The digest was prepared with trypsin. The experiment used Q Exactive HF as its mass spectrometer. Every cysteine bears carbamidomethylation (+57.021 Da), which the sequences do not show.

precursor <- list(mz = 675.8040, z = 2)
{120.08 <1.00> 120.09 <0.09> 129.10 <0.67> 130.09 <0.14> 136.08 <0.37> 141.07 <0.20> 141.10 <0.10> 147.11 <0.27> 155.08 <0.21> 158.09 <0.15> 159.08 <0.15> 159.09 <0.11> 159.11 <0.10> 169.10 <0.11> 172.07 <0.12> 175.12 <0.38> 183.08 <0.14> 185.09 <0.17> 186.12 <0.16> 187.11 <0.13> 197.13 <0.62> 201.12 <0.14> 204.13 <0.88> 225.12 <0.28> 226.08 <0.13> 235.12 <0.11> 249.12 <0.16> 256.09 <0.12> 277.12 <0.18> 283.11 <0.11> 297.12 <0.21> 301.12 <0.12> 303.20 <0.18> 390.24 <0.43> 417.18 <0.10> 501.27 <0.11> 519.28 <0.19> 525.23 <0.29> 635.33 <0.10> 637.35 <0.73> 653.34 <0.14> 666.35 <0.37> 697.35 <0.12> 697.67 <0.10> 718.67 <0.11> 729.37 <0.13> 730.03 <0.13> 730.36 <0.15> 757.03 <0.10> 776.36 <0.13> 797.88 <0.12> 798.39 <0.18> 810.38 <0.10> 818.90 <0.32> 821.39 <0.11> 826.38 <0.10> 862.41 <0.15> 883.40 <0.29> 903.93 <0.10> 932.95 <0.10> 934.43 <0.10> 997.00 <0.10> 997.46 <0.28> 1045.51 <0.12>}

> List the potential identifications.
[Gln->pyro-Glu]-QLENGCFESVGK
Conf.: firm
Alternative assignments: none

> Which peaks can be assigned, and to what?
120.08 -> imm F | 129.10 -> y1-H2O+ | 130.09 -> y1-NH3+ | 147.11 -> y1+ | 186.12 -> y2-H2O+ | 187.11 -> y2-NH3+ | 197.13 -> a2+ | 204.13 -> y2+ | 225.12 -> b2+ | 303.20 -> y3+ | 390.24 -> y4+ | 501.27 -> y5-H2O+ | 519.28 -> y5+ | 525.23 -> b5+ | 666.35 -> y6+ | 826.38 -> y7+ | 883.40 -> y8+

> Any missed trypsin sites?
Zero missed sites.